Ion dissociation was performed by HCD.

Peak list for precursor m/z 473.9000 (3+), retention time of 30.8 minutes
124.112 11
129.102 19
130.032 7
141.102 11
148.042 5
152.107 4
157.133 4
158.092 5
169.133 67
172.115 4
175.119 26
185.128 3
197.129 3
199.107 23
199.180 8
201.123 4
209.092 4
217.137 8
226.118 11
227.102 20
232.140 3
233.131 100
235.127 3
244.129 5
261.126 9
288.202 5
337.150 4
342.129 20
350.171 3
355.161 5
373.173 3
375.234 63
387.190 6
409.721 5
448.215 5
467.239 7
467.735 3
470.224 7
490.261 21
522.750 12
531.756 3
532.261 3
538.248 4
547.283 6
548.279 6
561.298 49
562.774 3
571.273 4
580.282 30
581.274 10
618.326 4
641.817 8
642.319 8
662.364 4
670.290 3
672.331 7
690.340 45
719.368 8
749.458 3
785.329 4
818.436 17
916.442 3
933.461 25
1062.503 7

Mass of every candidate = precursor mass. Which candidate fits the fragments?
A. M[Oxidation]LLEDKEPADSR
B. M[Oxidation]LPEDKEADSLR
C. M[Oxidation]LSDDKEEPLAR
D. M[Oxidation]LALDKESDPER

B, which is M[Oxidation]LPEDKEADSLR.

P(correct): 90%
Annotation:
158.092 → y1-NH3
175.119 → y1
197.129 → b2-CH4SO
199.107 → PE-CO internal
201.123 → SL internal
209.092 → PE-H2O internal
227.102 → PE internal
233.131 → a2
244.129 → DK internal
261.126 → b2
288.202 → y2
342.129 → PED internal
355.161 → EDK-H2O internal
373.173 → EDK internal
375.234 → y3
387.190 → y10+++
409.721 → y7++
467.239 → y8++
470.224 → PEDK internal
490.261 → y4
522.750 → y9-H2O++
531.756 → y9++
532.261 → y9++ iso1
538.248 → b5-CH4SO
561.298 → y5
571.273 → y10-H2O++
580.282 → y10++
672.331 → y6-H2O
690.340 → y6
818.436 → y7
916.442 → y8-NH3
933.461 → y8
1062.503 → y9